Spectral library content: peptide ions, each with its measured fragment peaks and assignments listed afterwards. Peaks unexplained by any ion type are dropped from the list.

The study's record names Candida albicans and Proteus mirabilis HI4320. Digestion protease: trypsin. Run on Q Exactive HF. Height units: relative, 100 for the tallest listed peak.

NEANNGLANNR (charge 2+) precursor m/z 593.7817
175.118;100.00 (y1), 216.098;45.36 (a2), 244.094;50.90 (b2), 315.135;36.35 (b3), 403.208;51.85 (y3)
474.242;56.68 (y4), 644.346;53.68 (y6), 943.455;47.51 (y9)
Confidence: secure

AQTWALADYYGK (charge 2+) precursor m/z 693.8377
129.102;42.19 (y1-H2O), 130.087;17.02 (y1-NH3), 136.076;65.87 (immonium Y), 147.113;26.42 (y1), 157.133;11.69 (internal AL-CO)
159.092;40.58 (immonium W), 183.076;64.21 (b2-NH3), 185.128;17.27 (internal AL), 186.124;13.12 (y2-H2O), 200.103;100.00 (b2)
204.134;69.14 (y2), 258.124;12.16 (internal WA), 260.139;30.59 (internal TW-CO), 270.124;8.44 (internal TW-H2O), 283.141;23.16 (b3-H2O)
284.122;9.58 (b3-NH3), 288.134;35.64 (internal TW), 300.156;20.40 (internal LAD), 301.150;32.57 (b3), 341.160;10.09 (internal TWA-H2O)
350.134;23.29 (internal ADY), 359.170;25.46 (internal TWA), 367.197;59.33 (y3), 371.195;17.46 (internal ALAD), 463.218;11.29 (internal LADY)
469.217;8.65 (b4-H2O), 470.208;7.80 (b4-NH3), 530.261;48.63 (y4), 645.286;25.29 (y5), 716.325;38.87 (y6)
829.410;29.88 (y7), 900.445;37.72 (y8), 1086.519;9.95 (y9), 1187.561;8.81 (y10)
Confidence: secure